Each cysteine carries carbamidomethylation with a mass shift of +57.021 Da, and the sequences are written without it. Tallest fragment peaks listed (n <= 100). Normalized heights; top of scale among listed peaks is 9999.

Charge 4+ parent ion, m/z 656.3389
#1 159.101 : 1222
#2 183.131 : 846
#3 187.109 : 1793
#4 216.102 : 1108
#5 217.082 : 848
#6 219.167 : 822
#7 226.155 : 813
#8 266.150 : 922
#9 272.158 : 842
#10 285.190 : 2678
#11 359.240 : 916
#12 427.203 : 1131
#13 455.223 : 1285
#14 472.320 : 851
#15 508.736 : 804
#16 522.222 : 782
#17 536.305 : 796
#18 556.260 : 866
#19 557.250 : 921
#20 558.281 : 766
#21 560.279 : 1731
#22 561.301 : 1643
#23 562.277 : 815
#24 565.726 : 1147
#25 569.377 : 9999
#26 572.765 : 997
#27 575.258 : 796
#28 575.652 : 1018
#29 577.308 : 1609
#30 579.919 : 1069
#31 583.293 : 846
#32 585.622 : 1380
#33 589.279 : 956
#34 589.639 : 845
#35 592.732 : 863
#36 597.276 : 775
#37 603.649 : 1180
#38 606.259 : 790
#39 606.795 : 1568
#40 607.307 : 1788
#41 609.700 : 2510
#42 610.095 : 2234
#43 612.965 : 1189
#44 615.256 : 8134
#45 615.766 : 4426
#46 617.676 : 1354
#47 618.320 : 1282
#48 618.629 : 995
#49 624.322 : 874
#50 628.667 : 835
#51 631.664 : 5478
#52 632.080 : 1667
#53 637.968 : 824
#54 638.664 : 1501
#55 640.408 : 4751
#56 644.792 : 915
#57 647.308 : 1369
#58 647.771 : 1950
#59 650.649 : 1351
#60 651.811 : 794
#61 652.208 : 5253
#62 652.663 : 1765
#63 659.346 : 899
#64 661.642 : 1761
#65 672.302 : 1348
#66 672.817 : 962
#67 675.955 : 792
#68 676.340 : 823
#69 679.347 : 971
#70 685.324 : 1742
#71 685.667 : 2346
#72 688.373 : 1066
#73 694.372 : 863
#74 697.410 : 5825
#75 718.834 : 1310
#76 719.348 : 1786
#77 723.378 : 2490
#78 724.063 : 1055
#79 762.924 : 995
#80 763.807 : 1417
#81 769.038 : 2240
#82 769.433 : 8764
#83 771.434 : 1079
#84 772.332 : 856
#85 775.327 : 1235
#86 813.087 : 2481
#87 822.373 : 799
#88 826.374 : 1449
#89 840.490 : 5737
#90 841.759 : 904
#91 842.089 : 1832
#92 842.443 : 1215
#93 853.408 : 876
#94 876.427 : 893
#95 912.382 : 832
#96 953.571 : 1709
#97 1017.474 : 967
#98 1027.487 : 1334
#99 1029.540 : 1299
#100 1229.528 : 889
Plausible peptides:
  VSMHSTEGREDPKSQLAEAPLLAR, probability 0.99
PTMs: none
Chemical formula: C110H184N34O38S
Precursor error: +1.3 ppm
Explained intensity: 36%
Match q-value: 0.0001
From protein: Uncharacterized protein (TGME49_245560, S8G005)
Neutral mass: 2621.326 Da
Stretches of unproven order: M3-H4, T6-E7, G8-D11, P12-Q15, L22-R24
Identified fragments: [(187.11, "b2"), (285.19, "y5^2+"), (359.24, "y3"), (472.32, "y4"), (557.25, "b15^3+"), (569.38, "y5"), (606.26, "b11-18^2+"), (615.26, "b11^2+"), (617.68, "y17^3+"), (618.63, "b17^3+"), (640.41, "y6"), (661.64, "b18^3+"), (685.32, "b19^3+"), (694.37, "y19^3+"), (697.41, "y13^2+"), (718.83, "b13-18^2+"), (723.38, "y20^3+"), (772.33, "b7"), (826.37, "b15-18^2+"), (840.49, "y8"), (841.76, "y23^3+"), (842.09, "y23^3+ 13C"), (953.57, "y9"), (1027.49, "b19^2+"), (1229.53, "b11")]

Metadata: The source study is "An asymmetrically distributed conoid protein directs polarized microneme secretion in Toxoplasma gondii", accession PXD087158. The material is from Toxoplasma gondii ME49. Experimental condition: extract: streptavidin enrichment of biotinylated proteins, in-gel tryptic digest. Proteolysis was carried out with trypsin.